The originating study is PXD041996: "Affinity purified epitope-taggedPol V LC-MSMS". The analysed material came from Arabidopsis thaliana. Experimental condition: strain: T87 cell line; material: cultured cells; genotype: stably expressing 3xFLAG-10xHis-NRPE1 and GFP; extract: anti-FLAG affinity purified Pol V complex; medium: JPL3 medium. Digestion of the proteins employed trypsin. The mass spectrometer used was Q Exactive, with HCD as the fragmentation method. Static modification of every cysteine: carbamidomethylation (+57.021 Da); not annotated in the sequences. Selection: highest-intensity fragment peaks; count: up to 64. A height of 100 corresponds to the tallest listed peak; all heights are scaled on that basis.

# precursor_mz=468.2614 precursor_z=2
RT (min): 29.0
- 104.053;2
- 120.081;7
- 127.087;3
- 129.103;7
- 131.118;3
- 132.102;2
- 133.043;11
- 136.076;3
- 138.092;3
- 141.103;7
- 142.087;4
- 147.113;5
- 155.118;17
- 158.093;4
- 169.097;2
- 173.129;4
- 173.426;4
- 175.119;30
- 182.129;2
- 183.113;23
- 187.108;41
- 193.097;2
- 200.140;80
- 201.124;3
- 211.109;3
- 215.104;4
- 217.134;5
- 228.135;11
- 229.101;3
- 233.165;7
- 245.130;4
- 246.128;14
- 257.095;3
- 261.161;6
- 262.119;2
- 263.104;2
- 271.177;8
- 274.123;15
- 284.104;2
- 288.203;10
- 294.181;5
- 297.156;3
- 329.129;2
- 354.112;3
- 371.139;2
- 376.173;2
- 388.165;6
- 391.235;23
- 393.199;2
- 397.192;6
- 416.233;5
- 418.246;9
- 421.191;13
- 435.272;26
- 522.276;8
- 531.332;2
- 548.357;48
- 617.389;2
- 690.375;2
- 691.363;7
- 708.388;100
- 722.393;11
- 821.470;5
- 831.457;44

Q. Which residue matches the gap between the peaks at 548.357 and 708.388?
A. It works out to 160.031, which fits cysteine (C) with carbamidomethylation (residue mass 160.031).

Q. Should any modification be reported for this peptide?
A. No, nothing to report.

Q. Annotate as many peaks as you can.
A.
708.388,y5
200.140,a2
548.357,y4
175.119,y1
435.272,y3
274.123,LC internal
246.128,LC-CO internal
421.191,CLF internal
133.043,imm C(cam)
228.135,b2
288.203,y2
418.246,y3-NH3
271.177,y2-NH3
233.165,LF-CO internal
691.363,y5-NH3
120.081,imm F
388.165,b3
261.161,LF internal
821.470,y6
158.093,y1-NH3
211.109,b2-NH3
371.139,b3-NH3
531.332,y4-NH3

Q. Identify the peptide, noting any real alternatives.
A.
#1 NLCLFLR [99%]

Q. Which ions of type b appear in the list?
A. b2 and b3.

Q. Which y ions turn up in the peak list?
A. y1, y2, y3, y4, y5 and y6.